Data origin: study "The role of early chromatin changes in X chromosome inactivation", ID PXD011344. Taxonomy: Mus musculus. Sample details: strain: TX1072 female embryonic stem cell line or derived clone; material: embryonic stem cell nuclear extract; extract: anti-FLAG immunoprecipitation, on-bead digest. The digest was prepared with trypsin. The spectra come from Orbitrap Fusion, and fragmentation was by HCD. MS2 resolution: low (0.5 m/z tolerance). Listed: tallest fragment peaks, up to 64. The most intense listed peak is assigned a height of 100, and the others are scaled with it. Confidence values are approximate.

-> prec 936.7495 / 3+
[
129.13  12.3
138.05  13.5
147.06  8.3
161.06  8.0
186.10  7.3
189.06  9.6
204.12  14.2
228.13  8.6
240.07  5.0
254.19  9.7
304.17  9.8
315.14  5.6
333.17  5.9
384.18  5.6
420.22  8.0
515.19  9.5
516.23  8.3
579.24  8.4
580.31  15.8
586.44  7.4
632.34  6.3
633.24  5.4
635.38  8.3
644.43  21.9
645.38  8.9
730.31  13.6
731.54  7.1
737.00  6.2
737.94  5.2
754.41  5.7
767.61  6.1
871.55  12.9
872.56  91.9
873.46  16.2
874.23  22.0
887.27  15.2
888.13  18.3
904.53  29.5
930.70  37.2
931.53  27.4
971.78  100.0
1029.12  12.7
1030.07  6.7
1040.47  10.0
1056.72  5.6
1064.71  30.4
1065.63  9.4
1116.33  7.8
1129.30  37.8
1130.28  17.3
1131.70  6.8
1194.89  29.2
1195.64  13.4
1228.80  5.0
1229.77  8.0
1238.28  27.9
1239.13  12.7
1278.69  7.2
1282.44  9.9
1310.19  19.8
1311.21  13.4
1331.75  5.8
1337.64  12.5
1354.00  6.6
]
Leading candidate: TSGSSMEADPNARPEEEARWEVCQK picked at isotope +1
Certainty: about even
Could also be: TSGSSMEADPNARPEEEARWEVCQ(+0.98)K - less likely
Deamidation and a 13C precursor both add about 1 Da.
Protein match: NEDD4-binding protein 3 (N4bp3, Q8C7U1)
Location: 342-366
Taxon: Mus musculus
Annotated peaks (top candidate): 129.13 (y1-H2O); 138.05 (y2²⁺); 147.06 (y1); 161.06 (a2); 189.06 (b2); 228.13 (b3-H2O); 315.14 (b4-H2O); 333.17 (b4); 420.22 (b5); 971.78 (y16²⁺); 1029.12 (y17²⁺); 1064.71 (y18²⁺); 1129.30 (y19²⁺); 1194.89 (y20²⁺); 1238.28 (y21²⁺); 1310.19 (y23²⁺); 1354.00 (y24²⁺)